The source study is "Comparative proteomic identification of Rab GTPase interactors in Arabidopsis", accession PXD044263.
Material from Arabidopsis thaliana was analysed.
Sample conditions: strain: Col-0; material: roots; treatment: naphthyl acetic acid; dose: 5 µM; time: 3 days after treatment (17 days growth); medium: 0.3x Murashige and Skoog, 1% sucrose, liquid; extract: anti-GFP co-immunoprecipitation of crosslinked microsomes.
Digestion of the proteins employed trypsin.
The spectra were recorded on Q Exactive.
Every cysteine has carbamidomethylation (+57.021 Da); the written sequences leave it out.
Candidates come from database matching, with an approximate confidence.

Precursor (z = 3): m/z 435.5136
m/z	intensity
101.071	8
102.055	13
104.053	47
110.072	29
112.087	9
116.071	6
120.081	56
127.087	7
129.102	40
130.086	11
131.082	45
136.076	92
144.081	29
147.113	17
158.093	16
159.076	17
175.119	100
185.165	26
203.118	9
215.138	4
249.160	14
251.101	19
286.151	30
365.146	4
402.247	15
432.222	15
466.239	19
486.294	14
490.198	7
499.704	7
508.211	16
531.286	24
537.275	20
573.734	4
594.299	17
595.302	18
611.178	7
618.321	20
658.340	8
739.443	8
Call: SAMPEGYVQER, carrying a calcium ion in place of two protons (+37.947 Da) at an undetermined site
Certainty: strong
Protein match: Green fluorescent protein (GFP, P42212); Position in protein: 86-96
Peak annotations: 175.119 y(1)+, 136.076 Y immonium, 104.053 M immonium, 131.082 a(2)+, 286.151 y(2)-H2O+, 531.286 y(4)+, 159.076 b(2)+, 158.093 y(1)-NH3+, 508.211 y(8)++, 432.222 y(3)+, 102.055 E immonium, 112.087 R-NH3 immonium, 101.071 Q immonium, 499.704 y(8)-NH3++, 611.178 b(6)+, 573.734 y(9)++